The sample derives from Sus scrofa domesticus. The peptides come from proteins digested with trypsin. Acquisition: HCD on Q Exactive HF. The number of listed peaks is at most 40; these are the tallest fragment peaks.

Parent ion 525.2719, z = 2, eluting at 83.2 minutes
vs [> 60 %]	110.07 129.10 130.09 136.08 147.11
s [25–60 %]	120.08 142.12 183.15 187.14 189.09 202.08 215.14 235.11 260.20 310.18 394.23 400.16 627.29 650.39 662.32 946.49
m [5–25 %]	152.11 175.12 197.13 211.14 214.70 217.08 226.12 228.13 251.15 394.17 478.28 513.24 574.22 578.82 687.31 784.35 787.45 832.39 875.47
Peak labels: 147.11 (y1) | 310.18 (y2) | 650.39 (y5) | 394.23 (y6²⁺) | 400.16 (b3) | 513.24 (b4) | 627.29 (b5) | 129.10 (y1-H2O) | 130.09 (y1-NH3) | 235.11 (a2) | 228.13 (int. IN) | 251.15 (int. HI) | 478.28 (int. HINL) | 110.07 (immonium H) | 120.08 (immonium F) | 136.08 (immonium Y)
Best candidate: DFHINLYK
Confidence in the match: secure, 99%
Mods: none | Error: -4.7 ppm | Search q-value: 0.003 | Order not shown by the fragments: D1-F2